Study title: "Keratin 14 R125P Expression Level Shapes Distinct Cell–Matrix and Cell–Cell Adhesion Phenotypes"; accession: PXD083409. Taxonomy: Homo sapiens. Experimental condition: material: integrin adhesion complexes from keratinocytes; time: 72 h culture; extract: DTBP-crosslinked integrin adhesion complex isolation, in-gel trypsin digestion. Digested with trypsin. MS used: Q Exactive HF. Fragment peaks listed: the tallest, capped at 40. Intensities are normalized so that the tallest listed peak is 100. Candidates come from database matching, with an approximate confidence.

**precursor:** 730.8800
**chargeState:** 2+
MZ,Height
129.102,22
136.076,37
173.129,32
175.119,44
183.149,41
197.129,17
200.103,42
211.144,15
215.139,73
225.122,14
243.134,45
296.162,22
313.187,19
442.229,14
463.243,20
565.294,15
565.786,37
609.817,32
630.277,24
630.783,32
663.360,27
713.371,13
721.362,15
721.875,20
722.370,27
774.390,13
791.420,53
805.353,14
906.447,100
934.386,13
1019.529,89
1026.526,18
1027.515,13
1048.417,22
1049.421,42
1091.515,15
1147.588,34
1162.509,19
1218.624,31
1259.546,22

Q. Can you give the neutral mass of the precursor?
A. Neutral mass: 1459.745 Da; formula: (m/z − 1.00728) × 2.

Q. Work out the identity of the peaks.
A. y1 175.119 | y3 463.243 | y5 663.360 | y6 791.420 | y7 906.447 | y8 1019.529 | y9 1147.588 | y10 1218.624 | y10++ 609.817 | b2 243.134 | b4 442.229 | y6-NH3 774.390 | y9-H2O++ 565.294 | y9-NH3++ 565.786 | b2-H2O 225.122 | b3-H2O 296.162 | a2 215.139 | precursor-H2O++ 721.875 | precursor-NH3++ 722.370 | AQ internal 200.103 | LAQ internal 313.187

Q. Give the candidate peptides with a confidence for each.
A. ELAQLDQSIC[Carbamidomethyl]KR
Match probability: 0.99
Close rivals: none

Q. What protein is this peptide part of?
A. Divergent protein kinase domain 2A (DIPK2A, Q8NDZ4), residues 117 to 128.

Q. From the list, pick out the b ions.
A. b2 and b4.

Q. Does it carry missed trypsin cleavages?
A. 1 found, after K11.

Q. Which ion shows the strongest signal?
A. m/z 906.447 corresponds to y7, i.e. the last 7 residues (DQSICKR), charge 1+.